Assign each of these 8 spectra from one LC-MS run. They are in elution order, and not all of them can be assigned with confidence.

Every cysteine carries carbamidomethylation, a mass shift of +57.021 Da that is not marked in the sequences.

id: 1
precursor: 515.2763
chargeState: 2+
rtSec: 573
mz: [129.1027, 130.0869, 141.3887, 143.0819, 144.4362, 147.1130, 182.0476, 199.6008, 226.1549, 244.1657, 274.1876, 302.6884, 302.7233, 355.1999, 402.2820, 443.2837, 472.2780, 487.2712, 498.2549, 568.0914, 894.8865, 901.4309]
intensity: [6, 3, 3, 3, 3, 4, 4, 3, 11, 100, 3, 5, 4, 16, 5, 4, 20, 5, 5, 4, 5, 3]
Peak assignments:
  129.1027 y1-18
  130.0869 y1-17
  147.1130 y1
  472.2780 y4
  901.4309 y7
Possible peptides:
1. KNEWPLDK | doubtful, 30%
2. KPPDSYPPK selected as M+1 | doubtful, 20%
The evidence is split between these peptides.
Observed mass: 1028.538 Da

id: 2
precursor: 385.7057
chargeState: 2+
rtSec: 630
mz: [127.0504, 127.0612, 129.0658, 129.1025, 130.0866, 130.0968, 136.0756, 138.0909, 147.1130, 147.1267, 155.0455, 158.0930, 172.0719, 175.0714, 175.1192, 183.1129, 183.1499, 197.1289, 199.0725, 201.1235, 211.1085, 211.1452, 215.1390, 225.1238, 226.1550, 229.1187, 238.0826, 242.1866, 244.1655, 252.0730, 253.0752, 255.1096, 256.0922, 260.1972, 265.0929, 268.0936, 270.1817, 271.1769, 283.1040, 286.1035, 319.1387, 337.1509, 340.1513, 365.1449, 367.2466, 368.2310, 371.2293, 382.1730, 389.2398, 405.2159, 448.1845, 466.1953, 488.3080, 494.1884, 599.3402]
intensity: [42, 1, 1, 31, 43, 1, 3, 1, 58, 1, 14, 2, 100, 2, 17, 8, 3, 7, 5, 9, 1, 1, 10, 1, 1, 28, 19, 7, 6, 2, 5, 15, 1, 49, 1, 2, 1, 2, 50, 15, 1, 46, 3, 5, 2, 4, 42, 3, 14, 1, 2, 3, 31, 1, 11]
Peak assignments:
  129.1025 y1-18
  130.0866 y1-17
  147.1130 y1
  155.0455 b2-17
  172.0719 b2
  183.1129 Q(-nh3)V-28 internal
  201.1235 VE-28 internal
  211.1085 Q(-nh3)V internal
  229.1187 VE internal
  242.1866 y2-18
  255.1096 a3
  260.1972 y2
  265.0929 b3-18
  283.1040 b3
  340.1513 Q(-nh3)VE internal
  365.1449 b4-17
  371.2293 y3-18
  382.1730 b4
  389.2398 y3
  488.3080 y4
  494.1884 b5-17
  599.3402 y5
Possible peptides:
1. NGQ(-nh3)VEIK | tentative, 40%
2. N(-nh3)GQVEIK | doubtful, 35%
The site of the modification is ambiguous.
Observed mass: 769.397 Da

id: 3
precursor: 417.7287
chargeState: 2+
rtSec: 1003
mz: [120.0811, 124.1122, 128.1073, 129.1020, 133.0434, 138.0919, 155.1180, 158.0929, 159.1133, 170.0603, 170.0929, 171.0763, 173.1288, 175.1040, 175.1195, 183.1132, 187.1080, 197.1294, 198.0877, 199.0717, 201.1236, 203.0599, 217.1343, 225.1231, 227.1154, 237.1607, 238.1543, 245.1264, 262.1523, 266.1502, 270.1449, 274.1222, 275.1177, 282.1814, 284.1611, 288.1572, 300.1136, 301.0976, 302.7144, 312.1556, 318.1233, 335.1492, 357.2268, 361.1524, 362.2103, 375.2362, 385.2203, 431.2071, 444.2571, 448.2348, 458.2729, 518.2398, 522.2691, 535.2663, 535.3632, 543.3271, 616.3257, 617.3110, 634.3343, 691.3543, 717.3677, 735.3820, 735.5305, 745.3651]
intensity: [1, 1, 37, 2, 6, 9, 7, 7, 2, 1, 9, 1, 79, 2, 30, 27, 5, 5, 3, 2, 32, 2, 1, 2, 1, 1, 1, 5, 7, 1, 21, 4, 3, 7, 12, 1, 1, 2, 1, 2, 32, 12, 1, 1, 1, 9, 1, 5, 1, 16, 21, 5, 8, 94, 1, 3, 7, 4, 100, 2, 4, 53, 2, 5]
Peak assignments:
  133.0434 C(cam) immonium
  158.0929 y1-17
  159.1133 VS-28 internal
  173.1288 a2
  175.1195 y1
  183.1132 b2-18
  187.1080 VS internal
  201.1236 b2
  270.1449 TVS-18 internal
  274.1222 IC internal
  282.1814 b3-18
  288.1572 TVS internal
  318.1233 y2-17
  335.1492 y2
  361.1524 SIC internal
  431.2071 y3-17
  448.2348 y3
  518.2398 y4-17
  535.2663 y4
  616.3257 y5-18
  617.3110 y5-17
  634.3343 y5
  717.3677 y6-18
  735.3820 y6
Possible peptides:
1. VTVSICR | confident, 99%
PTMs: only the fixed ones | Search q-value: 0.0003 | Observed mass: 833.443 Da | Specificity: one end was not made by the enzyme

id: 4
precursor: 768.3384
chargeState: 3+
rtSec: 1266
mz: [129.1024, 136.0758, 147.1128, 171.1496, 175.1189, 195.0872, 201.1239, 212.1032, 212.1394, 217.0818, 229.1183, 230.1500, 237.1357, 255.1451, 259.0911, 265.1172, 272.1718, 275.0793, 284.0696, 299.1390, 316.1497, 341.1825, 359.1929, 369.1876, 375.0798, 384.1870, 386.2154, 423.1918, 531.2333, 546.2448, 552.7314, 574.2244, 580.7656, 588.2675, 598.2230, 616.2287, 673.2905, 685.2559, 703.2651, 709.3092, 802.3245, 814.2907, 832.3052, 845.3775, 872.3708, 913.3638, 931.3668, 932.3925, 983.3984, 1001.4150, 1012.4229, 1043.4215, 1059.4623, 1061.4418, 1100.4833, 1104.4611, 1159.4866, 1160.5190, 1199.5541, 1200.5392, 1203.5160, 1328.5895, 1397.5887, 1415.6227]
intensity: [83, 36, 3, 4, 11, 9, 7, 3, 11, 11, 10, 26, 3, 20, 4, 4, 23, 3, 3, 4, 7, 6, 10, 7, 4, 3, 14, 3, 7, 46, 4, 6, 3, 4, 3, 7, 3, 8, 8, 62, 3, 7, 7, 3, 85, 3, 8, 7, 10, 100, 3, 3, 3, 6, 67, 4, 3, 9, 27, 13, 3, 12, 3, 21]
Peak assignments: none made
Possible peptides: no reliable match
Observed mass: 2301.993 Da

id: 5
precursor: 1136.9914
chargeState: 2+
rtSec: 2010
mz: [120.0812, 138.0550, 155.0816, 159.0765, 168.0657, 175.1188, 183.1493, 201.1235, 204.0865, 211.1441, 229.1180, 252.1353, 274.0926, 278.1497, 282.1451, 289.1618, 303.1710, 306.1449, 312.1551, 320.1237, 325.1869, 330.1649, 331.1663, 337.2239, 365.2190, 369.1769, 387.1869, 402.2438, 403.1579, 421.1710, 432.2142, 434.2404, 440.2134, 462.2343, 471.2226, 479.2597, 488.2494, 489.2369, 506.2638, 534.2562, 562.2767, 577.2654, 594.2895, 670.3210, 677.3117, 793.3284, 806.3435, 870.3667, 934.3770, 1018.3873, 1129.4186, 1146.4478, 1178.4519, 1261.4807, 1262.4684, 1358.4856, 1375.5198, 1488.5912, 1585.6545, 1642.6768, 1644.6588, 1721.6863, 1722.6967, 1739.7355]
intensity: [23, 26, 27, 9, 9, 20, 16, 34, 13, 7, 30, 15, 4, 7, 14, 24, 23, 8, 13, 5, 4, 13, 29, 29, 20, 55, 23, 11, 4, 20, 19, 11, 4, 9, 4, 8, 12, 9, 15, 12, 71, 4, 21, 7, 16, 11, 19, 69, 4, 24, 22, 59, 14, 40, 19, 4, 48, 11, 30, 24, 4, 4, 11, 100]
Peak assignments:
  120.0812 F immonium
  155.0816 PG internal
  159.0765 TG internal
  175.1188 y1
  183.1493 PL-28 internal
  201.1235 a2
  211.1441 PL internal
  229.1180 b2
  252.1353 PGP internal
  289.1618 y2
  306.1449 TGF internal
  312.1551 b3-18
  325.1869 PLN internal
  330.1649 b3
  365.2190 PGPL internal
  369.1769 b4-18
  387.1869 b4
  402.2438 y3
  440.2134 PLND internal
  471.2226 LNDQ internal
  479.2597 PGPLN internal
  506.2638 a5
  534.2562 b5
  562.2767 y4
  594.2895 PGPLND internal
  670.3210 b7-18
  793.3284 y13^2
  806.3435 y6
  870.3667 y15^2
  1018.3873 y8
  1129.4186 y9-17
  1146.4478 y9
  1261.4807 y10
  1358.4856 y11-17
  1375.5198 y11
  1488.5912 y12
  1585.6545 y13
  1642.6768 y14
  1722.6967 y15-17
  1739.7355 y15
Possible peptides:
1. DLTGFPGPLNDQDN(-nh3)EDCINR | leaning, 70%
Observed mass: 2271.968 Da

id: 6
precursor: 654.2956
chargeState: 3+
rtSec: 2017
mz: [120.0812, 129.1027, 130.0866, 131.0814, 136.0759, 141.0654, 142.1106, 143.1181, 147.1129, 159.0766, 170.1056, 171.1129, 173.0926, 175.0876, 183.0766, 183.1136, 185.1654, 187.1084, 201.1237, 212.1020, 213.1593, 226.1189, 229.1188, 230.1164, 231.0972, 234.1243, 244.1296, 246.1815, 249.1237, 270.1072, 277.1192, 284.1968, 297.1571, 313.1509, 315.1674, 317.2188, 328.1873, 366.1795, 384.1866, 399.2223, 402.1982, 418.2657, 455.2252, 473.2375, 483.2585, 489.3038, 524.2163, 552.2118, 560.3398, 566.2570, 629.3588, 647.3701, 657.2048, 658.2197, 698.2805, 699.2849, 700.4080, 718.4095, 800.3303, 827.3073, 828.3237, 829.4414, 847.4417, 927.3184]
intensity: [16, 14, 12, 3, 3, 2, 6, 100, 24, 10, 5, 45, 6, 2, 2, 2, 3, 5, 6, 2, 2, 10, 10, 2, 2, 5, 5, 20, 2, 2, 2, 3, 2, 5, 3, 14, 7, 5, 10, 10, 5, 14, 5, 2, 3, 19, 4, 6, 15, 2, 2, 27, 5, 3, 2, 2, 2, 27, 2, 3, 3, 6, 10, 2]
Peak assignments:
  120.0812 F immonium
  129.1027 y1-18
  130.0866 y1-17
  131.0814 GT-28 internal
  141.0654 GT-18 internal
  143.1181 a2
  147.1129 y1
  159.0766 GT internal
  171.1129 b2
  173.0926 AT internal
  185.1654 VL-28 internal
  201.1237 y4-17^2
  213.1593 VL internal
  226.1189 AAT-18 internal
  231.0972 TE internal
  244.1296 AAT internal
  246.1815 y2
  249.1237 FE-28 internal
  277.1192 FE internal
  284.1968 b3
  315.1674 AATA internal
  317.2188 y3
  418.2657 y4
  489.3038 y5
  560.3398 y6
  629.3588 y7-18
  647.3701 y7
  718.4095 y8
  827.3073 b7
  829.4414 y9-18
Possible peptides:
1. AVLDVFEEGTEASAATAVK with an iron(III) ion in place of three protons (+52.911 Da); the site is not settled | fairly confident, 90%
Observed mass: 1959.865 Da

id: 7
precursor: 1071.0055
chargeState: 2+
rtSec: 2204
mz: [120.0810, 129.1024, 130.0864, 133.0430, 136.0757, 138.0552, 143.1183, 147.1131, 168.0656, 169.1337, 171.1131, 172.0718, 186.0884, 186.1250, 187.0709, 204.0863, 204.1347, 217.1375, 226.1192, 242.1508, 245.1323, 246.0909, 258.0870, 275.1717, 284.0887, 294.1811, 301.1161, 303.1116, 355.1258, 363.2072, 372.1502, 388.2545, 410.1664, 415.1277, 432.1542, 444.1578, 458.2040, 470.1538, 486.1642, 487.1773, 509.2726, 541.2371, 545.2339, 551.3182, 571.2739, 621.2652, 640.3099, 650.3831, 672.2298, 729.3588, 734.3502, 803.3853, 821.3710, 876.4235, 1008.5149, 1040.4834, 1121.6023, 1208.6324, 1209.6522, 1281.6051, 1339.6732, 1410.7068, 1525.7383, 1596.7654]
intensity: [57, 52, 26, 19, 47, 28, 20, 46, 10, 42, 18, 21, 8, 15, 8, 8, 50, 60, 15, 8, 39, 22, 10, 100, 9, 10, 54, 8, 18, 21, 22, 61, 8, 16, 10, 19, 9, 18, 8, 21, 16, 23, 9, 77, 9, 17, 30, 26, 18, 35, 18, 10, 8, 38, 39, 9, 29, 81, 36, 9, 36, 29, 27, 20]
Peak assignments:
  120.0810 F immonium
  129.1024 y1-18
  130.0864 y1-17
  136.0757 Y immonium
  147.1131 y1
  172.0718 NG internal
  186.1250 y2-18
  187.0709 GE internal
  204.1347 y2
  217.1375 a2
  242.1508 IAG internal
  245.1323 b2
  246.0909 MN internal
  275.1717 y3
  301.1161 NGE internal
  303.1116 MNG internal
  372.1502 NGEA internal
  388.2545 y4
  432.1542 MNGE internal
  545.2339 b5
  551.3182 y5
  650.3831 y6
  1008.5149 y10
  1121.6023 y11
  1208.6324 y12
  1339.6732 y13
  1410.7068 y14
  1525.7383 y15
  1596.7654 y16
Possible peptides:
1. IMNGEADAMSLD(-h2o)GGFVYIAGK | fairly confident, 85%
PTMs: dehydration on D12 | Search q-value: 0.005 | Observed mass: 2139.996 Da

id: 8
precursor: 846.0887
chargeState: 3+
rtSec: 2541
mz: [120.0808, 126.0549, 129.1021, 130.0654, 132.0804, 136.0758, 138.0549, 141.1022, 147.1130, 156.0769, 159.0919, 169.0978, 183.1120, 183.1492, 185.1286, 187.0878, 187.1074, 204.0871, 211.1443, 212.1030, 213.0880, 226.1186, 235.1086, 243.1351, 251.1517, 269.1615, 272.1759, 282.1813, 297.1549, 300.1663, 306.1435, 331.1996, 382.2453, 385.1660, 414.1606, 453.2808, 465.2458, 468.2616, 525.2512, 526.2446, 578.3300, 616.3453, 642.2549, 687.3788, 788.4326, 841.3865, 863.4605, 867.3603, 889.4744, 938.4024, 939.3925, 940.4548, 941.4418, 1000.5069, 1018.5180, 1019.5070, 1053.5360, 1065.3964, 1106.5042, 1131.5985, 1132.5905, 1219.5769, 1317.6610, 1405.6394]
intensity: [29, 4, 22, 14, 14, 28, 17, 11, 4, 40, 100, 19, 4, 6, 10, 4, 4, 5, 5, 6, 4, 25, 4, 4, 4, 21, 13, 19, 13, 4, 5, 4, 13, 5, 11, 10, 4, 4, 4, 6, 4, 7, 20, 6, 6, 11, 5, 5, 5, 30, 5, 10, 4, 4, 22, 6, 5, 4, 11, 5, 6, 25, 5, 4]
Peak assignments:
  136.0758 Y immonium
  141.1022 AP-28 internal
  156.0769 y1
  159.0919 W immonium
  169.0978 AP internal
  185.1286 AL internal
  212.1030 b2
  213.0880 DP internal
  226.1186 PQ internal
  235.1086 AY internal
  243.1351 IE internal
  251.1517 y2-18
  269.1615 y2
  282.1813 PAL internal
  297.1549 PQA internal
  306.1435 AYA internal
  382.2453 y3
  414.1606 b4
  453.2808 y4
  465.2458 PQAPA internal
  468.2616 PALW internal
  525.2512 PMPQA internal
  578.3300 PQAPAL internal
  616.3453 y5
  642.2549 b6
  687.3788 y6
  788.4326 y7
  867.3603 b8
  889.4744 y8
  938.4024 b9
  1000.5069 y9-18
  1018.5180 y9
  1053.5360 y19-17^2
  1106.5042 b11
  1131.5985 y10
  1219.5769 b12
  1405.6394 b13
Possible peptides:
1. NPSDPMPQAPALWIETTAYALLH | confident, 99%
PTMs: none | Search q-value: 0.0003 | Observed mass: 2535.244 Da | Specificity: one end was not made by the enzyme

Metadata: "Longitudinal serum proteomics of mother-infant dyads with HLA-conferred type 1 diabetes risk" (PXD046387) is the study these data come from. The sample analysed here came from Homo sapiens. Serum proteomes were profiled longitudinally in mother-infant dyads with HLA-conferred type 1 diabetes susceptibility, where infants were weaned to extensively hydrolyzed or regular infant formula. Maternal samples were taken in pregnancy, at delivery and postpartum, and infant samples from cord blood onward, to study feeding effects, dyad correlations and perinatal and age-related changes. Sample conditions: material: serum; clinical group: HLA-conferred type 1 diabetes risk. The proteins were cleaved with trypsin. Fragmentation: HCD; instrument: Q Exactive HF.